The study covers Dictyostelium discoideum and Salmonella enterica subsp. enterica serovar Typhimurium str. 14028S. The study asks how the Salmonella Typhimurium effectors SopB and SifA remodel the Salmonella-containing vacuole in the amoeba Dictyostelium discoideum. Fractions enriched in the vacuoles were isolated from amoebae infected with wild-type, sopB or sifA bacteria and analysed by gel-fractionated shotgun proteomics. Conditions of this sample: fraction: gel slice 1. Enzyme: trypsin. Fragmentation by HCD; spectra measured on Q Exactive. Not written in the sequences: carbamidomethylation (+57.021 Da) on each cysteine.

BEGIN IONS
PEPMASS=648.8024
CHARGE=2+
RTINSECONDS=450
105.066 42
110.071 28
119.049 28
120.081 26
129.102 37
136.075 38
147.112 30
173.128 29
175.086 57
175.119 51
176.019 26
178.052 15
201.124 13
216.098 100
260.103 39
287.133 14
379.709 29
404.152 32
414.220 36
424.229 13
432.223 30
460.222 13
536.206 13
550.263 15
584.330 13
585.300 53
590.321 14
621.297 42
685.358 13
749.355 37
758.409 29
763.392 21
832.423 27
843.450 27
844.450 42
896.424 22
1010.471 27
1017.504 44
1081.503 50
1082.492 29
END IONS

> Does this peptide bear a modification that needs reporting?
Yes. Modification(s): oxidation on M8.

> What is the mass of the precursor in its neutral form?
With 1.00728 as the proton mass, (m/z − 1.00728) × 2 = 1295.590 Da.

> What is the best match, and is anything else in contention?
{"SQANFQAM(ox)EVR": "99%"}

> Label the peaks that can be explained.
{"216.098": "b2", "175.119": "y1", "1081.503": "y9", "1017.504": "y9-CH4SO", "621.297": "y5", "749.355": "y6", "1010.471": "y8", "832.423": "y7-CH4SO", "120.081": "imm. F", "896.424": "y7", "550.263": "y4", "287.133": "b3", "685.358": "y6-CH4SO"}

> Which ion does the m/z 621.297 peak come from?
At m/z 621.297 the ion is y5, which denotes the last 5 residues (AMEVR), charge 1+.

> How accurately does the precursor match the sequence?
Error in ppm: -2.0 (calculated m/z 648.8037).

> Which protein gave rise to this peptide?
Ras-related GTP-binding protein A (ragA, Q54IK1, Dictyostelium discoideum), residues 240 to 250.